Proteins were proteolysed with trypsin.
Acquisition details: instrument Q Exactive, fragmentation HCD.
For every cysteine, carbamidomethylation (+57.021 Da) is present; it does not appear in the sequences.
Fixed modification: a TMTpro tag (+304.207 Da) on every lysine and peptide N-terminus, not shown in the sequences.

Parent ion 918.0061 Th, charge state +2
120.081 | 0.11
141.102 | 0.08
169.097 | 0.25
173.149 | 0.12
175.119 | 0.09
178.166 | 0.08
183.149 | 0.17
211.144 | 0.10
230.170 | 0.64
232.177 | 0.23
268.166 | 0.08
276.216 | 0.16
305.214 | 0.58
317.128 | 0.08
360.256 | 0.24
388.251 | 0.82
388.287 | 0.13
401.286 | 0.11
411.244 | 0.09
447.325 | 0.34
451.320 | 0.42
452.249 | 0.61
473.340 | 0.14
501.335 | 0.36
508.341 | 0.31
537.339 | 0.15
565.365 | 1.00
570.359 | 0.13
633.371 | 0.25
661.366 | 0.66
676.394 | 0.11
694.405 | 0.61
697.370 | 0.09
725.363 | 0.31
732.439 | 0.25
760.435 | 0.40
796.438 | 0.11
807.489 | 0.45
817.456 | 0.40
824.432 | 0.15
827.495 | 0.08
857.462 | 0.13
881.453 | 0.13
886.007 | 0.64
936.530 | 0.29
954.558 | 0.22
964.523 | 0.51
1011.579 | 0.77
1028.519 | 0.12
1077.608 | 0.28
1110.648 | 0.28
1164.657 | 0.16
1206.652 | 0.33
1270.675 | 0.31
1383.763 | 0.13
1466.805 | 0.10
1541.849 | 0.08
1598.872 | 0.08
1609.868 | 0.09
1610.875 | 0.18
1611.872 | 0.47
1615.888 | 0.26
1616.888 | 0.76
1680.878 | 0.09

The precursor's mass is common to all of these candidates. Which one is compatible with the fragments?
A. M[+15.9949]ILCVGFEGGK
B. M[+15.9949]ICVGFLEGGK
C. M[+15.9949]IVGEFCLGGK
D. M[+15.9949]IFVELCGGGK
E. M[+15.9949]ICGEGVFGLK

B = M[+15.9949]ICVGFLEGGK.

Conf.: 0.99
Assigned peaks: [(120.081, "imm(F)"), (305.214, "intact tag"), (317.128, "CVG internal"), (451.320, "y1"), (452.249, "b1"), (501.335, "b2-CH4SO"), (508.341, "y2"), (537.339, "a2"), (565.365, "y3"), (661.366, "b3-CH4SO"), (676.394, "y4-H2O"), (694.405, "y4"), (697.370, "a3"), (725.363, "b3"), (760.435, "b4-CH4SO"), (796.438, "a4"), (807.489, "y5"), (817.456, "b5-CH4SO"), (824.432, "b4"), (881.453, "b5"), (886.007, "parent-CH4SO^2"), (954.558, "y6"), (964.523, "b6-CH4SO"), (1011.579, "y7"), (1028.519, "b6"), (1077.608, "b7-CH4SO"), (1110.648, "y8"), (1206.652, "b8-CH4SO"), (1383.763, "y10")]